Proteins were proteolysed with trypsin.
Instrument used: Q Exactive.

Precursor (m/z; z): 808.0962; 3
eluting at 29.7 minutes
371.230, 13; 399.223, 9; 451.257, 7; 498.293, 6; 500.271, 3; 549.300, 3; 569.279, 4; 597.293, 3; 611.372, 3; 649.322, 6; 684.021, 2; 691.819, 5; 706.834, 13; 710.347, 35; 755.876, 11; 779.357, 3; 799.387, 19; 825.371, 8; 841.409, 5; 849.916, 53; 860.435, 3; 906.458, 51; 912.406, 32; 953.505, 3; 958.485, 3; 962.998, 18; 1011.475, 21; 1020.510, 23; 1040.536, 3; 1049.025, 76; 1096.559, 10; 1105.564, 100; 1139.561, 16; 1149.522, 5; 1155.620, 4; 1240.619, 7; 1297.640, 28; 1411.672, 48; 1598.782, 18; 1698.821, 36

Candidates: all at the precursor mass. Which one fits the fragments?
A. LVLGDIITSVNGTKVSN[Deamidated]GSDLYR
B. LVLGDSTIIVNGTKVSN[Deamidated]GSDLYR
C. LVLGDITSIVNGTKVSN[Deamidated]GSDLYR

A
b and y ions matched in the spectrum: 20 for A, 15 for B and 17 for C.

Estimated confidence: 0.99
Fragment matches:
- 399.22: LGDI internal
- 498.29: b5
- 611.37: b6
- 649.32: y12(2+)
- 710.35: y6
- 755.88: y14(2+)
- 799.39: y15(2+)
- 825.37: y7
- 841.41: y16-NH3(2+)
- 849.92: y16(2+)
- 906.46: y17(2+)
- 912.41: y8
- 963.00: y18(2+)
- 1011.48: y9
- 1020.51: y19(2+)
- 1049.03: y20(2+)
- 1096.56: y21-H2O(2+)
- 1105.56: y21(2+)
- 1139.56: y10
- 1240.62: y11
- 1297.64: y12
- 1411.67: y13
- 1698.82: y16